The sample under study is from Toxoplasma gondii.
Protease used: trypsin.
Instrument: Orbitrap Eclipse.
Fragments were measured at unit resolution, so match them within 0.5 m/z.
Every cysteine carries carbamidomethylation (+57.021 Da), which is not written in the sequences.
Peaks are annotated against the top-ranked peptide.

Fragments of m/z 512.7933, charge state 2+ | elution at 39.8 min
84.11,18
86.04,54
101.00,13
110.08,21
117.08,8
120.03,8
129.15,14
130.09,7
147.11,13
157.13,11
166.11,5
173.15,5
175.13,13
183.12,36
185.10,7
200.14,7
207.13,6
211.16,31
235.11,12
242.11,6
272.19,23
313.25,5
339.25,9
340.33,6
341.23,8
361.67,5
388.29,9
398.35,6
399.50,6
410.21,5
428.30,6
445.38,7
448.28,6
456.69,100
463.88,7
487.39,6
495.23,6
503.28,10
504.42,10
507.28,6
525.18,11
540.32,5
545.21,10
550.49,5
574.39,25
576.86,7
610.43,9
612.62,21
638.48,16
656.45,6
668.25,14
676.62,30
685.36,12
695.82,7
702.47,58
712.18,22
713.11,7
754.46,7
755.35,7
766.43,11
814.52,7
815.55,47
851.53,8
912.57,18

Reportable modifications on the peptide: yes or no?
No, nothing to report.

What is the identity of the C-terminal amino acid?
It is arginine (R).

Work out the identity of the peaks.
175.13 (y(1) +R), 272.19 (y(2) +P), 656.45 (y(6)), 814.52 (y(8) +SA), 456.69 (y(9) 2+ +P), 211.16 (b(2) +LP), 157.13 (y(1)-H2O), 183.12 (a(2)), 428.30 (a(5))

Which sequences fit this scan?
LPSASLPSPR
How sure: 98%

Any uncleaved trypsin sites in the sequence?
No site was missed.

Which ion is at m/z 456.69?
It is y(9) 2+ at m/z 456.69: the last 9 residues (PSASLPSPR), charge 2+.

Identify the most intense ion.
m/z 456.69 represents y(9) 2+, namely the last 9 residues (PSASLPSPR), charge 2+.